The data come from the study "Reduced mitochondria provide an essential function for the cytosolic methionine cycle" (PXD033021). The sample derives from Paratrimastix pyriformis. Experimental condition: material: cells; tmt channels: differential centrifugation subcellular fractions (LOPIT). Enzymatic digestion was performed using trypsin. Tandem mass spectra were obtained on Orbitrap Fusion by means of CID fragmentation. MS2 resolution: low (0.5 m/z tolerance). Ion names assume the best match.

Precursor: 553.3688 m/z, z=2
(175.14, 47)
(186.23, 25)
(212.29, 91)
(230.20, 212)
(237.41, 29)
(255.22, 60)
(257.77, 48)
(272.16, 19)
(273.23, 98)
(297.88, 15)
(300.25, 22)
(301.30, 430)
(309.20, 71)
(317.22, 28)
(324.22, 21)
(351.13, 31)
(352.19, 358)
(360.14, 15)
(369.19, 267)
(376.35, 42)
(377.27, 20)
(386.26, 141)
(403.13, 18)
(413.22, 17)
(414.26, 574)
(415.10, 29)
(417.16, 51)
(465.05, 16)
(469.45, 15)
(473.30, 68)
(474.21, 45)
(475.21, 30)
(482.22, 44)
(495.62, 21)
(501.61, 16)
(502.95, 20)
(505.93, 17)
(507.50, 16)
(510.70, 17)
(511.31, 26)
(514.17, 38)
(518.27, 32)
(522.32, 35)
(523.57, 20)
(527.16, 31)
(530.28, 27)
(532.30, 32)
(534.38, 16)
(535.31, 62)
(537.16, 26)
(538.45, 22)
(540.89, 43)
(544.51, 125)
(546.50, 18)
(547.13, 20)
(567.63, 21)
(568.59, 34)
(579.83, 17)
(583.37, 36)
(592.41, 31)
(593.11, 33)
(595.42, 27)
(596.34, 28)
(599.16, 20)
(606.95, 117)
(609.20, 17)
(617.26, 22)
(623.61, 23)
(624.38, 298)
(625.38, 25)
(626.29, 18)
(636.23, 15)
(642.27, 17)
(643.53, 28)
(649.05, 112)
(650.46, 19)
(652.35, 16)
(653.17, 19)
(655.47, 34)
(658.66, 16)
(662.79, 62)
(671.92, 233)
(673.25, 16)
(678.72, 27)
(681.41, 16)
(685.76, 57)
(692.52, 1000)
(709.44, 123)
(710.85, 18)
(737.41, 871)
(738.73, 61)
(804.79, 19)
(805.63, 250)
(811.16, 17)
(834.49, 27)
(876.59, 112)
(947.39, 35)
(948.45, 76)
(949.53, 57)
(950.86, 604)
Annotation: 175.14 is y1, 369.19 is y3, 482.22 is y4, 595.42 is y5, 692.52 is y6, 805.63 is y7, 301.30 is b1, 414.26 is b2, 511.31 is b3, 624.38 is b4, 737.41 is b5, 834.49 is b6, 352.19 is y3-NH3, 273.23 is a1, 386.26 is a2, 709.44 is a5, 544.51 is precursor-H2O 2+, 415.10 is b2 M+1, 625.38 is b4 M+1
Peptide candidates:
- (tmt)-ALPLLPPR (confident, 99%)
Theoretical neutral mass: 1104.7222 Da; Precursor mass error: +0.8 ppm; Protein match: Citrate lyase alpha chain (PAPYR_9652, A0ABQ8U7X2); Taxon: Paratrimastix pyriformis; Precursor neutral mass: 1104.723 Da; Residues the ladder does not order: none